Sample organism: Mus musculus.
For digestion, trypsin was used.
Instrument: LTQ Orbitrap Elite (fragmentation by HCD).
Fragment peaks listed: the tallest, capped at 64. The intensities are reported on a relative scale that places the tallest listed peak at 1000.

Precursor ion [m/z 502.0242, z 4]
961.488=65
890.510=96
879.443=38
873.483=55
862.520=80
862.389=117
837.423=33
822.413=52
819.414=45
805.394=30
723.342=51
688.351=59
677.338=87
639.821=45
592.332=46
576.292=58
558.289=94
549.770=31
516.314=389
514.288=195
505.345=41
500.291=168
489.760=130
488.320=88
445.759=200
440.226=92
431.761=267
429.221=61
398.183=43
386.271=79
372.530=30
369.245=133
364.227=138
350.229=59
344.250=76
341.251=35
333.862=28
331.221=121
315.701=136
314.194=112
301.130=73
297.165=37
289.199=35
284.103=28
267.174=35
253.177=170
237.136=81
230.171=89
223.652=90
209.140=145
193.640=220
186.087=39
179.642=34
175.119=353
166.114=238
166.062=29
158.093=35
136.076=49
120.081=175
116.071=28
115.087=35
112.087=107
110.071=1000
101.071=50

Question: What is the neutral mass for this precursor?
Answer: Subtract 1.00728 from the m/z and multiply the result by 4: 2004.068 Da.

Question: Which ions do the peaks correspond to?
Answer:
m/z 175.119: y1
m/z 331.221: y2
m/z 166.114: y2²⁺
m/z 297.165: y4²⁺
m/z 879.443: y7
m/z 440.226: y7²⁺
m/z 489.760: y8²⁺
m/z 558.289: y9²⁺
m/z 372.530: y9³⁺
m/z 639.821: y10²⁺
m/z 688.351: y11²⁺
m/z 386.271: b1
m/z 193.640: b1²⁺
m/z 267.174: b2²⁺
m/z 315.701: b3²⁺
m/z 364.227: b4²⁺
m/z 890.510: b5
m/z 445.759: b5²⁺
m/z 514.288: b6²⁺
m/z 592.332: b8²⁺
m/z 158.093: y1-NH3
m/z 314.194: y2-NH3
m/z 429.221: y3-NH3
m/z 576.292: y4-NH3
m/z 677.338: y5-NH3
m/z 805.394: y6-NH3
m/z 961.488: y8-NH3
m/z 516.314: b2-NH3
m/z 873.483: b5-NH3
m/z 505.345: a2
m/z 862.520: a5
m/z 186.087: internal-GQ
m/z 209.140: internal-HV-CO
m/z 237.136: internal-HV
m/z 301.130: internal-YH
m/z 398.183: internal-PYH
m/z 101.071: Q immonium
m/z 110.071: H immonium
m/z 112.087: R-NH3 immonium
m/z 120.081: F immonium
m/z 136.076: Y immonium
m/z 230.171: intact tag

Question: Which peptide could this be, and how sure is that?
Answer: [+229.1629]-RFPPYHVGQTFDRR
Match confidence: very high

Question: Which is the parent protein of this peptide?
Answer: Y-box-binding protein 3 (Ybx3, Q9JKB3), residues 228 to 241.

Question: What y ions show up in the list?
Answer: y1, y2, y4, y7, y8, y9, y10 and y11.

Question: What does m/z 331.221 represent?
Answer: mz=331.221; ion=y2; description=the last 2 residues (RR), charge 1+